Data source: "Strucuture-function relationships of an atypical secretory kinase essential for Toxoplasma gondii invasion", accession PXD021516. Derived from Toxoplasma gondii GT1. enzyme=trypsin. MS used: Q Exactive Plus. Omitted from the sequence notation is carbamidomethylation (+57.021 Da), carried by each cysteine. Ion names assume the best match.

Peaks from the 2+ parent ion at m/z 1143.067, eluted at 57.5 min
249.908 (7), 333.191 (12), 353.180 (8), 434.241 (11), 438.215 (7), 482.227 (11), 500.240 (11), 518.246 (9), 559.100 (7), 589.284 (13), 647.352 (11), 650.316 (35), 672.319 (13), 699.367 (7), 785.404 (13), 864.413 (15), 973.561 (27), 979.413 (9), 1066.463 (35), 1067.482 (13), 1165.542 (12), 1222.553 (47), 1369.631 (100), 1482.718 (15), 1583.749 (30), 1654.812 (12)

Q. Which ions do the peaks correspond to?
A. y2 +WK 333.191, y3 +T 434.241, y5 +SE 650.316, y7 +VD 864.413, y9 +SD 1066.463, y10 +V 1165.542, y11 +G 1222.553, y12 +F 1369.631, y13 +I 1482.718, y14 +T 1583.749, y15 +A 1654.812, b5 518.246, b5-18 500.240, b8-18 785.404

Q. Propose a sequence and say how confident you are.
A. ISSTELATIFGVSDVDSETWK, probability 99%

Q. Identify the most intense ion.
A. Ion y12 is the peak at m/z 1369.631: the last 12 residues (FGVSDVDSETWK), charge 1+.

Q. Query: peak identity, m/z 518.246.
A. Ion: b5. m/z: 518.246. Corresponds to the first 5 residues (ISSTE), charge 1+.

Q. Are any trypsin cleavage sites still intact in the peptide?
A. Count: 0.

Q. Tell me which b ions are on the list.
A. b5.